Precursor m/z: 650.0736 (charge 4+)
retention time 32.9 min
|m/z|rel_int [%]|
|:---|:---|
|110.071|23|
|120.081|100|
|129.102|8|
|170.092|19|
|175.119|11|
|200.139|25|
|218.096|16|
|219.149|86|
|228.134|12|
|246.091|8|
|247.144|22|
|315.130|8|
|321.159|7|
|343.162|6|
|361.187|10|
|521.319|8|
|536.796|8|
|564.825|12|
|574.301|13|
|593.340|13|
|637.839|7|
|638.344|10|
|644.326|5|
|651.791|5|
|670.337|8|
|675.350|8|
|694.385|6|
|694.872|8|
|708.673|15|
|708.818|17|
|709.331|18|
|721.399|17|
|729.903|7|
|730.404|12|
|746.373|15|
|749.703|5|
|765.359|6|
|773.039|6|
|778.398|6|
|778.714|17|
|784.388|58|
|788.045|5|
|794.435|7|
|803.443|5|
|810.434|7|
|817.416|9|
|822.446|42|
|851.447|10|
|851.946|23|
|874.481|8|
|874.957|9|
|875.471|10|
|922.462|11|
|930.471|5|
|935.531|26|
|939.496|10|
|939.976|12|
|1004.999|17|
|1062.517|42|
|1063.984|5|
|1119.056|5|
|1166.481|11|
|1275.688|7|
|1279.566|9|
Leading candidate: FVNLDMEEYRDLHLTAEAFKR (prob. 0.99)
Modified residues: none; Molecular formula: C116H177N31O35S; Calculated monoisotopic mass: 2596.2744 Da; Precursor mass error: -3.5 ppm; Share of listed intensity explained: 63%; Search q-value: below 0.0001; Protein match: L-glutamate gamma-semialdehyde dehydrogenase (Amuc_2066, B2UPA5); Residues: 243-263; Protein's organism: Akkermansia muciniphila; Neutral mass: 2596.265 Da; Order not shown by the fragments: M6-E7, Y9-D11, A16-E17, A18-K20
Fragment assignments: 110.071 imm. H | 120.081 imm. F | 175.119 y1 | 200.139 internal-NL-CO | 219.149 a2 | 228.134 internal-NL | 247.144 b2 | 343.162 internal-NLD | 361.187 b3 | 521.319 y4 | 536.796 y9++ | 593.340 y10++ | 670.337 y16+++ | 708.673 y17+++ | 721.399 y6 | 746.373 y18+++ | 784.388 y19+++ | 810.434 y13++ | 817.416 y20+++ | 822.446 y7 | 874.957 y14++ | 930.471 y15-H2O++ | 935.531 y8 | 1004.999 y16++ | 1062.517 y17++ | 1119.056 y18++ | 1279.566 b10-H2O

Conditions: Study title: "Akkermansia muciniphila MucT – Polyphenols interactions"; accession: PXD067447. The sample originates from Akkermansia muciniphila ATCC BAA-835. Sample details: strain: MucT (ATCC BAA-835); material: cells; medium: basal medium; treatment: vehicle control; time: 21 h. Cleaved with trypsin. Measured on Orbitrap Exploris 480 (HCD).